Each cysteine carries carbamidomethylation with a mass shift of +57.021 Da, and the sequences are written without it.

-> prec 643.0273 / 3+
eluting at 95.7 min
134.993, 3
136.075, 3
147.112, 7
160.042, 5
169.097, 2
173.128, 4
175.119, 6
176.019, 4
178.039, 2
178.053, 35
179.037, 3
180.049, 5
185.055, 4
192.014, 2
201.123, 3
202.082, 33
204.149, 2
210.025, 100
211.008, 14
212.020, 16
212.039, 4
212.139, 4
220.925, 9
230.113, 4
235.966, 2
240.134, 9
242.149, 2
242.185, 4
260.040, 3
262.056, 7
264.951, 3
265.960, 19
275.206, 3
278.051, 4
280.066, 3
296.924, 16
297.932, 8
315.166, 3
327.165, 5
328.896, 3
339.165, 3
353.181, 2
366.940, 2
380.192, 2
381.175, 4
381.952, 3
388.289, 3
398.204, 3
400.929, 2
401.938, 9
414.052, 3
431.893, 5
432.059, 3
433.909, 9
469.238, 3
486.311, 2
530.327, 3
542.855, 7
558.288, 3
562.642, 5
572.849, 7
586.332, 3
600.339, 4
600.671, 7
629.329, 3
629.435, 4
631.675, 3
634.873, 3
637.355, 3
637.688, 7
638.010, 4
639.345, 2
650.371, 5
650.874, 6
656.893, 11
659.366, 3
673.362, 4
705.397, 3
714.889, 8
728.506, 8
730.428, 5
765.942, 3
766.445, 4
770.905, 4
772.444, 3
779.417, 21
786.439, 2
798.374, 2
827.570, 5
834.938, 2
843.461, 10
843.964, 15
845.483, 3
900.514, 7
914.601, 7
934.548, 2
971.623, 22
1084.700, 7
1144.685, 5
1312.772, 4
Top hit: GALKEEQRDKLEEILR
Reliability: 0.90
Modified residues: none
Molecular formula: C82H143N25O28
Calculated monoisotopic mass: 1926.0534 Da
Mass error: +3.4 ppm
Share of listed intensity explained: 18%
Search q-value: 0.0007
Measured neutral mass: 1926.060 Da
Identified fragments:
ion	m/z
y1	175.119
b3	242.149
y4	530.327
y13^3	562.642
y9^2	586.332
y14^3	600.339
y14^3 13C	600.671
precursor-NH3^3	637.355
precursor-NH3^3 13C	637.688
y10^2	650.371
y10^2 13C	650.874
y5	659.366
y11^2	714.889
y12-NH3^2	770.905
y6	772.444
y12^2	779.417
y13-NH3^2	834.938
y13^2	843.461
y13^2 13C	843.964

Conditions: The study's record names Homo sapiens and Mus musculus. Proteolytic enzyme: trypsin. The mass spectrometer was Q Exactive.